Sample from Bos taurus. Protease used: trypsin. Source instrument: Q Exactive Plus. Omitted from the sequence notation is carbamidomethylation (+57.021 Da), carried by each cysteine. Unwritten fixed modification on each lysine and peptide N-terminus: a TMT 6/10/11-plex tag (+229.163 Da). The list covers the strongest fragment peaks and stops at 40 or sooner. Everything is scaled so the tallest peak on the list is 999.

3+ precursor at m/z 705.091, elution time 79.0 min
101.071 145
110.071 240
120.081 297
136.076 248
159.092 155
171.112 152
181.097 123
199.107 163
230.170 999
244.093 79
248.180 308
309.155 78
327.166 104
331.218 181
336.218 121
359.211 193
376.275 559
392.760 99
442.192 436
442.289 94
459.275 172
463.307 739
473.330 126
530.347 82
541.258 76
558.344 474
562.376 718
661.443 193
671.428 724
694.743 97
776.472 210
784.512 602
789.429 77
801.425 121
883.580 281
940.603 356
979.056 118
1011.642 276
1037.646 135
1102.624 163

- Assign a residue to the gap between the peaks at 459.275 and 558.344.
  Gap: 99.069 | Match: valine (V) | Residue mass: 99.068

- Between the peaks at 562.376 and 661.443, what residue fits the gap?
  Taking the difference yields 99.067, in agreement with valine (V), residue mass 99.068.

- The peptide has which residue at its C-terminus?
  Lysine, symbol K.

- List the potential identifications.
  TQVLLVGAPTQDVVSK [99%]

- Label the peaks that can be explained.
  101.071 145 Q immonium
110.071 240 unknown
120.081 297 unknown
136.076 248 unknown
159.092 155 unknown
171.112 152 internal PT-CO
181.097 123 internal PT-H2O
199.107 163 internal PT
230.170 999 whole tag
244.093 79 internal QD
248.180 308 unknown
309.155 78 internal PTQ-H2O
327.166 104 internal PTQ
331.218 181 b1
336.218 121 unknown
359.211 193 unknown
376.275 559 y1
392.760 99 unknown
442.192 436 internal PTQD
442.289 94 unknown
459.275 172 b2
463.307 739 y2
473.330 126 unknown
530.347 82 a3
541.258 76 internal PTQDV
558.344 474 b3
562.376 718 y3
661.443 193 y4
671.428 724 b4
694.743 97 unknown
776.472 210 y5
784.512 602 b5
789.429 77 unknown
801.425 121 unknown
883.580 281 b6
940.603 356 b7
979.056 118 unknown
1011.642 276 b8
1037.646 135 unknown
1102.624 163 y8

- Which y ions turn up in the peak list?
  y1, y2, y3, y4, y5 and y8.